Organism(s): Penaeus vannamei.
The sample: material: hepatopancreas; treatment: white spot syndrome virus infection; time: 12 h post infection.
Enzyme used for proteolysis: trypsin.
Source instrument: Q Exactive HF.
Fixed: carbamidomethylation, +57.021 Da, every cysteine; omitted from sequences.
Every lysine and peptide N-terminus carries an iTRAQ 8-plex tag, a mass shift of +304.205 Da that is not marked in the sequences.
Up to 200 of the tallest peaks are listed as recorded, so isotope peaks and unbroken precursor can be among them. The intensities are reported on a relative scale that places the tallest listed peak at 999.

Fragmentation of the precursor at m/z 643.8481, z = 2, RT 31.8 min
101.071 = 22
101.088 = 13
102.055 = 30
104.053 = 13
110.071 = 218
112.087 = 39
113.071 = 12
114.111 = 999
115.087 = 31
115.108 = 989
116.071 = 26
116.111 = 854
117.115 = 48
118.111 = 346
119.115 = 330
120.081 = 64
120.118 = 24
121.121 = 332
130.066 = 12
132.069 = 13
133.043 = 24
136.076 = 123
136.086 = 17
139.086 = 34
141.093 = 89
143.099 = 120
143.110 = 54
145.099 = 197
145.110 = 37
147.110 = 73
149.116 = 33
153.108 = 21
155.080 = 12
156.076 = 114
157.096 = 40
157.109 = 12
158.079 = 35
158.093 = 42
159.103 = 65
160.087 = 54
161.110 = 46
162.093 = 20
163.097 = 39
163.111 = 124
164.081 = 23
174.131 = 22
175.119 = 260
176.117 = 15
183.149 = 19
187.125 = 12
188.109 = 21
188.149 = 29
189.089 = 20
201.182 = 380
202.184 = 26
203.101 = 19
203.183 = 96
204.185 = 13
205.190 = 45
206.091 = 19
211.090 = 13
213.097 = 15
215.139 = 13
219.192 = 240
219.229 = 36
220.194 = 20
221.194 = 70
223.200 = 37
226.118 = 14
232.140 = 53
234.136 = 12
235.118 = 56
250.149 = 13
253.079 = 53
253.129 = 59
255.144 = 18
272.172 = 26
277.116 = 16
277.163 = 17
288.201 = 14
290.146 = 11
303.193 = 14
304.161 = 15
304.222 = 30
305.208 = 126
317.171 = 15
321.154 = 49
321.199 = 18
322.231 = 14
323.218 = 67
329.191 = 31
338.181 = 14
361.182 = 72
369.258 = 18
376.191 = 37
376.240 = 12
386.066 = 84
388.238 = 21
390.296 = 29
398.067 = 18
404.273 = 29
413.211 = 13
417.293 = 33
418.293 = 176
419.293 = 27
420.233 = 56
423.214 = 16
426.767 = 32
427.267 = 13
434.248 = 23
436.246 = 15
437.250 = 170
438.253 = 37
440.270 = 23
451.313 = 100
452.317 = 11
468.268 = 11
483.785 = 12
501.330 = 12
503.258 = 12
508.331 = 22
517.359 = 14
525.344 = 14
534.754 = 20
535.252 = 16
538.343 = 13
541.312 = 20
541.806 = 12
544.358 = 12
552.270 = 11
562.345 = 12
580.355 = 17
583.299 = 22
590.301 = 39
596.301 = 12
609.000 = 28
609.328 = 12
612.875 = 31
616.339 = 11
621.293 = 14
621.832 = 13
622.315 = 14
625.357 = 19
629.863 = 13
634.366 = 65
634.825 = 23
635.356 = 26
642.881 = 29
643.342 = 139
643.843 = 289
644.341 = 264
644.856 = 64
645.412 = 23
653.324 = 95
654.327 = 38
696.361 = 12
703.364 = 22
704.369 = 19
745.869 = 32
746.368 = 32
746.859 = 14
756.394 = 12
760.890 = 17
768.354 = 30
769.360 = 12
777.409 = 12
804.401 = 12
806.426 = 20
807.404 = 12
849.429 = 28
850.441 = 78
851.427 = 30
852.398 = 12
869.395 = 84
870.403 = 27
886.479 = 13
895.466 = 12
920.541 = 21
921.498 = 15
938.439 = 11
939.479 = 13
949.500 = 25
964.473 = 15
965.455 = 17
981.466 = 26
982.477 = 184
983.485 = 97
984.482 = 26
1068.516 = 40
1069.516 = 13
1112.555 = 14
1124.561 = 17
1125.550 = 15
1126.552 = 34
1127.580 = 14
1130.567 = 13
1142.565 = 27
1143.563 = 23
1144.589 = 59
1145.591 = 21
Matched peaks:
112.087 immonium R-NH3
114.111 tag reporter
115.108 tag reporter
116.111 tag reporter
117.115 tag reporter
118.111 tag reporter
119.115 tag reporter
120.118 tag reporter
121.121 tag reporter
136.076 immonium Y
157.109 y(1)-H2O
158.093 y(1)-NH3
175.119 y(1)
321.154 y(2)-NH3
338.181 y(2)
390.296 a(1)
418.293 b(1)
419.293 b(1) isotope
437.250 y(3)
438.253 y(3) isotope
501.330 b(2)-H2O
552.270 y(4)
634.366 b(3)
643.843 precursor²⁺
644.341 precursor²⁺ isotope
653.324 y(5)
654.327 y(5) isotope
768.354 y(6)
769.360 y(6) isotope
850.441 b(5)
869.395 y(7)
870.403 y(7) isotope
949.500 b(6)
1112.555 b(7)
Top hit: LTDTDVYR
Posterior probability: 0.99
Not ruled out: none
Modifications: only the fixed ones
Formula: C49[13C]7H91N14[15N]O19
Calculated monoisotopic mass: 1285.6821 Da
Intensity explained: 50%
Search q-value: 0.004
Neutral mass: 1285.682 Da
Cleavage: one end was not made by the enzyme